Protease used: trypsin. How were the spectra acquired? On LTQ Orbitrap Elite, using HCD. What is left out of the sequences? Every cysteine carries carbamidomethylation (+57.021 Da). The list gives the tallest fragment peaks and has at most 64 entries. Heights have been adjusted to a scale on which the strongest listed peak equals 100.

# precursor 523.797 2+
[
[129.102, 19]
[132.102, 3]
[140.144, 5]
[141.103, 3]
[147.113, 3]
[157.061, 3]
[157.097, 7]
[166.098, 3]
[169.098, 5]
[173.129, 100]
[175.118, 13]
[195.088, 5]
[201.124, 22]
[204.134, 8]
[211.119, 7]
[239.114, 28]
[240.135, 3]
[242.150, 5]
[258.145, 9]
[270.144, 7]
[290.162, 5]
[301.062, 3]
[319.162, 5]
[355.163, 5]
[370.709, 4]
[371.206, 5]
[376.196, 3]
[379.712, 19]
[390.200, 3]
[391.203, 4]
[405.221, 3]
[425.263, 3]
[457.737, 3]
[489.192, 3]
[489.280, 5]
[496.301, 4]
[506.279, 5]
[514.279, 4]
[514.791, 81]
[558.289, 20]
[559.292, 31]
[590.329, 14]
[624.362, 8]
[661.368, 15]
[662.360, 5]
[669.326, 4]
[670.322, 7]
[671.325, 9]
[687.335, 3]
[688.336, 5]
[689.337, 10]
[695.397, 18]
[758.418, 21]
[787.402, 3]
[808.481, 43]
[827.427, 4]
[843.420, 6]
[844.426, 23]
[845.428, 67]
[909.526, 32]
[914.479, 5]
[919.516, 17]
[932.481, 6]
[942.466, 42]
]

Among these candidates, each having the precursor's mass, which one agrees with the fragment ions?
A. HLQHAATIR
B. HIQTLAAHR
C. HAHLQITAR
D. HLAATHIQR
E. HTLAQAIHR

The peptide is HTLAQAIHR (E). How many b and y ions does each candidate match? 2 for A, 2 for B, 2 for C, 2 for D and 8 for E.

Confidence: 0.99
Identified fragments: y1 175.118, a2 211.119, b2 239.114, y3 425.263, y4 496.301, precursor-H2O++ 514.791, y5 624.362, y6 695.397, y7 808.481, y8 909.526